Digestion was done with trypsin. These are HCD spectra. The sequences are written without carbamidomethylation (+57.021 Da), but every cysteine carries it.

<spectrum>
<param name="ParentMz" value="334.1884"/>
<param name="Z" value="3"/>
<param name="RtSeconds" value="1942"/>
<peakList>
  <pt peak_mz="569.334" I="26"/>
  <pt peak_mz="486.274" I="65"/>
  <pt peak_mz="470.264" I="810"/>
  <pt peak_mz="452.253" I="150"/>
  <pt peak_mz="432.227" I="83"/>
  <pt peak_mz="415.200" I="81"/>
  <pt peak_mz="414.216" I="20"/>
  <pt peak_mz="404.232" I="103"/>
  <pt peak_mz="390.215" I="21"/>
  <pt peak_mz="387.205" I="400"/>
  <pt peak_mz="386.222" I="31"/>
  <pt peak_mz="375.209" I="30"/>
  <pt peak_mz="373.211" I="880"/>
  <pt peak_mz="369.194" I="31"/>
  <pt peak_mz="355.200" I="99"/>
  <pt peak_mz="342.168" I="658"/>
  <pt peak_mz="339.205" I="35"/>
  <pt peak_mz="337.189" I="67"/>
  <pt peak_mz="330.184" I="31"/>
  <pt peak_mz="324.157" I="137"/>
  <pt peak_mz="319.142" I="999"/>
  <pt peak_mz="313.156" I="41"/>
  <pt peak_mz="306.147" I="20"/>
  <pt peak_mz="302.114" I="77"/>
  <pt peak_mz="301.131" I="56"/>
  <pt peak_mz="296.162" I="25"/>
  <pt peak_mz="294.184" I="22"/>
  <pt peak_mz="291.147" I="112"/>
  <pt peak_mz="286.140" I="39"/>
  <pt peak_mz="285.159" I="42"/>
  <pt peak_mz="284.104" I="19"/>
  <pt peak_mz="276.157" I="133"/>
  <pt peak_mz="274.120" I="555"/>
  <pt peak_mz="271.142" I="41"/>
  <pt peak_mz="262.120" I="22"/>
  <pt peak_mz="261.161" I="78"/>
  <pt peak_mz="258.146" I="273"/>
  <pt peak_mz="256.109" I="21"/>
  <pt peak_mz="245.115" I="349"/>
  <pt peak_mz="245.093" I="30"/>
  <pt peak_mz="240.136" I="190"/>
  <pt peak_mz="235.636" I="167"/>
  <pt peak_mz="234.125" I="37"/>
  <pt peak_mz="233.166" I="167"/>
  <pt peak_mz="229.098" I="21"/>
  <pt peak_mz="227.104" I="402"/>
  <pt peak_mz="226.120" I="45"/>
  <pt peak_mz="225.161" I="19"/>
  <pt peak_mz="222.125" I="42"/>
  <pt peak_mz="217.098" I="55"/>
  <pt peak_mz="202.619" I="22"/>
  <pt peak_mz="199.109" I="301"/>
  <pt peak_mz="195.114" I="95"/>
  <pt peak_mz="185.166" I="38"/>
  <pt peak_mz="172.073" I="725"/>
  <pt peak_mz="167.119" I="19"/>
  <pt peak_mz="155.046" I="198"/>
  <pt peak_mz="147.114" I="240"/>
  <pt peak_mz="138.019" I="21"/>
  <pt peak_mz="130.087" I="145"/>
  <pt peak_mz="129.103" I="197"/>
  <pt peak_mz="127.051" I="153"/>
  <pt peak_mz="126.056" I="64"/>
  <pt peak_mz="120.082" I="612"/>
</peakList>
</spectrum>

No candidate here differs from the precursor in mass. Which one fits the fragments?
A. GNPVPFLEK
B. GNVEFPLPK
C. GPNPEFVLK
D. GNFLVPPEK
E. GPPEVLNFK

Choice D, GNFLVPPEK. A count of matched b and y ions gives 3 for A, 3 for B, 1 for C, 9 for D and 4 for E.

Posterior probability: 0.99
Identified fragments:
  319.142 b3
  373.211 y3
  470.264 y4
  172.073 b2
  120.082 immonium F
  227.104 internal PE
  199.109 internal PE-CO
  258.146 y2-H2O
  147.114 y1
  155.046 b2-NH3
  129.103 y1-H2O
  233.166 internal FL-CO
  235.636 y4²⁺
  452.253 y4-H2O
  130.087 y1-NH3
  324.157 internal PPE
  276.157 y2
  291.147 a3
  404.232 a4
  355.200 y3-H2O
  195.114 internal PP
  432.227 b4
  415.200 b4-NH3
  261.161 internal FL
  302.114 b3-NH3
  301.131 b3-H2O
  234.125 internal NF-CO
  569.334 y5
  294.184 internal VPP
  262.120 internal NF
  414.216 b4-H2O
  306.147 internal PPE-H2O
  167.119 internal PP-CO